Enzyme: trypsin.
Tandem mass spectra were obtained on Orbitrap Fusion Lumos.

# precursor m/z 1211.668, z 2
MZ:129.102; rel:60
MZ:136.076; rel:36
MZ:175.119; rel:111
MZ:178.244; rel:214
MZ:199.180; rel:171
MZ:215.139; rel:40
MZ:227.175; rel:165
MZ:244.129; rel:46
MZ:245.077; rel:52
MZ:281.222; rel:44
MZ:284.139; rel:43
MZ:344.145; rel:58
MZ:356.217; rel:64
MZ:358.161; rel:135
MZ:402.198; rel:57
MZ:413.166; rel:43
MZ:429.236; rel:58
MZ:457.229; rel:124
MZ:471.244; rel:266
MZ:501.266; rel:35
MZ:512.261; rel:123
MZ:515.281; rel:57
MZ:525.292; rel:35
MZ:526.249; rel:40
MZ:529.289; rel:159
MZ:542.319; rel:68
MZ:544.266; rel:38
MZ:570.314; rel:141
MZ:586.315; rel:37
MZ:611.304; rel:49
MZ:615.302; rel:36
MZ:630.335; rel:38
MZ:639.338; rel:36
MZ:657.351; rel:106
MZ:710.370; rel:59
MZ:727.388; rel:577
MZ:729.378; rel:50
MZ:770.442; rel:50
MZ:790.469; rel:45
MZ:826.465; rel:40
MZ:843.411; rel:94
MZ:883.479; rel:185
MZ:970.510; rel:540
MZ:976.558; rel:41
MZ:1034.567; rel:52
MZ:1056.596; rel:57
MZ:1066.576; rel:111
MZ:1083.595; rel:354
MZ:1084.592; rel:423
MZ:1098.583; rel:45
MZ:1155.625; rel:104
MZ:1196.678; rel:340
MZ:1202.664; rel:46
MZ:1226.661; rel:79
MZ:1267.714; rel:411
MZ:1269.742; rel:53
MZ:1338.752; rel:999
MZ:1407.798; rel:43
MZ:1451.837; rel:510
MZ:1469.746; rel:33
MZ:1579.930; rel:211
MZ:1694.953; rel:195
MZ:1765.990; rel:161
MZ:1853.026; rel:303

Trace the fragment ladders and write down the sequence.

Since the precursor at m/z 1211.668 has charge 2+, its neutral mass is 2421.321 Da.

The y ions, taken from the C-terminus, build up from water plus a proton (19.018):
y1 175.119: +156.101 = R
y 529.289: +354.170 = unidentified residues
y 630.335: +101.046 = T
y 727.388: +97.053 = P
y 883.479: +156.091 = a gap that fits R, or G + V (order open)
y 970.510: +87.031 = S
y 1083.595: +113.085 = L/I
y 1196.678: +113.083 = L/I
y 1267.714: +71.036 = A
y 1338.752: +71.038 = A
y 1451.837: +113.085 = L/I
y 1579.930: +128.093 = K
y 1694.953: +115.023 = D
y 1765.990: +71.037 = A
y 1853.026: +87.036 = S
From the last y ion to the whole peptide (MH+): 569.30 = unidentified residues

b-ion series, N-terminus onward, starting at 1.007 (a proton):
b2 227.175: +226.168 = perhaps L/I + L/I
b3 356.217: +129.042 = E
b4 471.244: +115.027 = D
b5 570.314: +99.070 = V
b6 657.351: +87.037 = S
b 843.411: +186.060 = a gap that fits W, or A + D, or E + G (order open)
b 1084.592: +241.181 = a gap that fits K + L/I (order open)
b 1155.625: +71.033 = A
b 1226.661: +71.036 = A

These steps get as far as <gap 226.168>EDVSADKLAALLS<gap 156.091>PT<gap 354.170>R, leaving the gaps open. L = Leu or Ile.

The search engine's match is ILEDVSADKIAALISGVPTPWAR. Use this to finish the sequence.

Gap 226.168 -> IL (226.168)
Gap 156.091 -> GV (156.090)
Gap 354.170 -> PWA (354.169)
Calculated mass 2421.327 Da; observed 2421.321 Da.

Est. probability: 99%
Fragment matches:
mz,ion
175.119,y1
199.180,a2
227.175,b2
244.129,internal-DK
245.077,internal-ED
284.139,internal-PW
344.145,internal-EDV
356.217,b3
358.161,internal-LED
402.198,internal-SADK
457.229,internal-LEDV
471.244,b4
512.261,y4-17
529.289,y4
542.319,a5
570.314,b5
630.335,y5
639.338,b6-18
657.351,b6
710.370,b7-18
727.388,y6
770.442,b15(2+)
790.469,y15(2+)
843.411,b8
883.479,y8
970.510,y9
976.558,y19(2+)
1056.596,a10
1066.576,b10-18
1083.595,y10
1084.592,b10
1098.583,y21(2+)
1155.625,b11
1196.678,y11
1202.664,precursor-18(2+)
1226.661,b12
1267.714,y12
1338.752,y13
1451.837,y14
1579.930,y15
1694.953,y16
1765.990,y17
1853.026,y18